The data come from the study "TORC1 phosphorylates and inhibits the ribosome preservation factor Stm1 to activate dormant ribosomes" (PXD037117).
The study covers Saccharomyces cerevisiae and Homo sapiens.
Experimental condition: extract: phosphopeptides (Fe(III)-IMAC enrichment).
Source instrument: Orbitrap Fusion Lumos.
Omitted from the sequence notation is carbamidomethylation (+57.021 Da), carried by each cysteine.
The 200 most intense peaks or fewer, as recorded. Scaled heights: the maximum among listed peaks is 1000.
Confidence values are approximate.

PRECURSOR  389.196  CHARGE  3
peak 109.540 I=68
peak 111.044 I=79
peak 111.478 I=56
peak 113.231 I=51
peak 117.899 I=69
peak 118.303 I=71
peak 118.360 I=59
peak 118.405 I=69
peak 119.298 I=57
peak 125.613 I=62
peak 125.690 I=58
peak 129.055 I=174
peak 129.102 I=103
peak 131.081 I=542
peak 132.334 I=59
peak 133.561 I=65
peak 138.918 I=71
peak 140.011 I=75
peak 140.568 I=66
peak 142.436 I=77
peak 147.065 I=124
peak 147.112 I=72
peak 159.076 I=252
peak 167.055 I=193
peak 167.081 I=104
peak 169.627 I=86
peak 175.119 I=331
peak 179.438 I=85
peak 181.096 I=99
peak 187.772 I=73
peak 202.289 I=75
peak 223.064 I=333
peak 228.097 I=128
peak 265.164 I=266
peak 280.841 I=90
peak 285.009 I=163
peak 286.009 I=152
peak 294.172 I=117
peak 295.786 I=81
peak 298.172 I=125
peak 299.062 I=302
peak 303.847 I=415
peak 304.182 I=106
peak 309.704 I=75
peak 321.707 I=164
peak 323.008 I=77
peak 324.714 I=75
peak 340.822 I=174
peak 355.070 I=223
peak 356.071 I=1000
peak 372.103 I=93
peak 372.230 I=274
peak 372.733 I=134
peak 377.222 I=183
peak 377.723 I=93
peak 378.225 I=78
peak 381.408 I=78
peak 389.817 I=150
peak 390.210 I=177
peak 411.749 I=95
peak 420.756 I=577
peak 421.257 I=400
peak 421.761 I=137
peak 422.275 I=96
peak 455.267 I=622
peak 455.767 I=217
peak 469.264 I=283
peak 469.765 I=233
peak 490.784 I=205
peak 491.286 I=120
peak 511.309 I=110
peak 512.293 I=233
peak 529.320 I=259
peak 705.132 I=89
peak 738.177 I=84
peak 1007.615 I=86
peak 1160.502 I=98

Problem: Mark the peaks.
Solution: y1 175.119 | y4 529.320 | y4^2 265.164 | y5^2 321.707 | y6^2 372.230 | y7^2 420.756 | y7^3 280.841 | b2 159.076 | y4-H2O 511.309 | y4-NH3 512.293 | y7-H2O^2 411.749 | y8-H3PO4^2 455.267 | y9-H3PO4^2 490.784 | b3-H3PO4 228.097 | a2 131.081 | y6^2 iso1 372.733 | y7^2 iso1 421.257 | y7^2 iso2 421.761 | y8-H3PO4^2 iso1 455.767 | y9-H3PO4^2 iso1 491.286

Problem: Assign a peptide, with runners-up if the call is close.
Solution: SAS[Phospho]PTLPTRR, almost certain